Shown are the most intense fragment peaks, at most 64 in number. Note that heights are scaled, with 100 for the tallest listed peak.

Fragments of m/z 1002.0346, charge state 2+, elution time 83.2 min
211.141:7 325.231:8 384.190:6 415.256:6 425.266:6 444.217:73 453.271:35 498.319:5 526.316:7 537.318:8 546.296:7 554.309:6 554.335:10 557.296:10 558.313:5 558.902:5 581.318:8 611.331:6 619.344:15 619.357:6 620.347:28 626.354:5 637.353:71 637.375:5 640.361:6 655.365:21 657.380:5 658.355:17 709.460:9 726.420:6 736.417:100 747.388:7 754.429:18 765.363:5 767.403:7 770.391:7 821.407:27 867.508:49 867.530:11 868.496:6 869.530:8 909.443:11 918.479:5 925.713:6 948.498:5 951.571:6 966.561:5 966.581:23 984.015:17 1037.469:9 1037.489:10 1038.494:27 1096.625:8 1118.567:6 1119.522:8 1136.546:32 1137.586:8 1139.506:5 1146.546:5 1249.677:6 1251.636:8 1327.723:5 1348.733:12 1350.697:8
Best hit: [Delta:H(2)C(2)]-LALETTVLVESYTLPDGR
Confidence: 90%
Mods: an acetaldehyde adduct on the N-terminus
Bond coverage: 11 of 17
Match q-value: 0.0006
Source protein: Actin-related protein 2 (ACTR2, P61160)
Residues: 233-250
Species: Homo sapiens
Neutral mass: 2002.055 Da
Identified fragments: 211.14 = b2 | 444.22 = y4 | 453.27 = b4 | 526.32 = a5 | 554.31 = b5 | 557.30 = y5 | 637.35 = b6-H2O | 655.37 = b6 | 658.36 = y6 | 736.42 = b7-H2O | 754.43 = b7 | 767.40 = y14-NH3++ | 821.41 = y7 | 867.51 = b8 | 966.58 = b9 | 1037.49 = y9 | 1118.57 = y10-H2O | 1119.52 = y10-NH3 | 1136.55 = y10 | 1327.72 = b12-H2O | 1348.73 = y12

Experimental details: The specimen is from Homo sapiens. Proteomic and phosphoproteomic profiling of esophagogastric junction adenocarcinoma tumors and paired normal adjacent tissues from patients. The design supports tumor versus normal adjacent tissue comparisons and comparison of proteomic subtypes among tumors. Conditions of this sample: material: esophagogastric junction tissue. Proteins were proteolysed with trypsin. Run on autoflex.